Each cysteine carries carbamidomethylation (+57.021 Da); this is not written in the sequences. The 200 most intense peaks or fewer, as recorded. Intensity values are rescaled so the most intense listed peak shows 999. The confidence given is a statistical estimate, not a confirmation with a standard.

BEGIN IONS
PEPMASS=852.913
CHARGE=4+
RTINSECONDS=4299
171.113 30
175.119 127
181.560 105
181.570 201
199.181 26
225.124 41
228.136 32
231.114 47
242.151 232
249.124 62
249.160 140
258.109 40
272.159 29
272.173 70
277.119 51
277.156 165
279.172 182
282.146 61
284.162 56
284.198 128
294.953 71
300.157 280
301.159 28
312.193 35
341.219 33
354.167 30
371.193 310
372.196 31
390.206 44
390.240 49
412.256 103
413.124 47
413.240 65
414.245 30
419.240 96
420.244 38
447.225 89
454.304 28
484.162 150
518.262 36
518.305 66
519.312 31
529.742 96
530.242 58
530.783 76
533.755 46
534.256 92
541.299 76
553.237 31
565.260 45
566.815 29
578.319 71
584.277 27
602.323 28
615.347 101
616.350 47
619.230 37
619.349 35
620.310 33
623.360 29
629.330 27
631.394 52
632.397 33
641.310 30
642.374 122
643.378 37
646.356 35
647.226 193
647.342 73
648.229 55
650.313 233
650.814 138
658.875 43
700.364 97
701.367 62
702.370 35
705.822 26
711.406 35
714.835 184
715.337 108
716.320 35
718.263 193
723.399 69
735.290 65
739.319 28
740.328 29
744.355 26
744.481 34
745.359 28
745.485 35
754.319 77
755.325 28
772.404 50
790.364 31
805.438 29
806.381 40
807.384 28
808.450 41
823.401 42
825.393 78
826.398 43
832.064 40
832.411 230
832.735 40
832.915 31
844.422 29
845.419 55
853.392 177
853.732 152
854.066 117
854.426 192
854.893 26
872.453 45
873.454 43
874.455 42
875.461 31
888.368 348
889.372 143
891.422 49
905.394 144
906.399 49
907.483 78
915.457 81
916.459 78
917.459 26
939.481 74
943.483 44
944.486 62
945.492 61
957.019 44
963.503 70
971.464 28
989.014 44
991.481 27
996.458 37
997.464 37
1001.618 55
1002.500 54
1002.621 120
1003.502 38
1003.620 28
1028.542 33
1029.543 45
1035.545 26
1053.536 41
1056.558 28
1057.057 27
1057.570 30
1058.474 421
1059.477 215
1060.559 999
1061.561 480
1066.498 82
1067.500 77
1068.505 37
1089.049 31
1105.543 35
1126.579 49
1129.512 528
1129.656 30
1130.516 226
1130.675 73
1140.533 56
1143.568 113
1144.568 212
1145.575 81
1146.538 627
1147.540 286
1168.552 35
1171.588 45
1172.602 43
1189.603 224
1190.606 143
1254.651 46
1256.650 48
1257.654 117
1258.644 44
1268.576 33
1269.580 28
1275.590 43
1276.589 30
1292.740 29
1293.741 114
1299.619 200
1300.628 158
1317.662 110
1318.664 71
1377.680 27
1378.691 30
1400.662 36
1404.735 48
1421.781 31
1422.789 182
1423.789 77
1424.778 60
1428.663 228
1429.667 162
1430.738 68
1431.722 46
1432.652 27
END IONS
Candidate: HGQTEWSK[Acetyl]SGQYTGLTDLPLTPYGEGQM[Oxidation]LR
Assignment confidence: 0.60
Annotation: y1 175.119; b5(2+) 277.119; y9(2+) 533.755; b5 553.237; y10(2+) 584.277; y5 620.310; b12(2+) 716.320; b6 739.319; y7 806.381; y7 isotope 807.384; y15-NH3(2+) 845.419; b8 996.458; b8 isotope 997.464; y9-CH4SO 1002.500; y9-CH4SO isotope 1003.502; y9 1066.498; y9 isotope 1067.500; y9 2nd isotope 1068.505; b11 1268.576; b11 isotope 1269.580; y12 1377.680; y12 isotope 1378.691

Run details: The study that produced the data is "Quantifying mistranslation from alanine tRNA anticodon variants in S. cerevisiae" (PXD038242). organism=Saccharomyces cerevisiae. Experimental condition: material: cells; medium: medium lacking leucine and uracil. The peptides result from digestion with trypsin. Fragment spectra were generated by HCD and measured on Orbitrap Eclipse.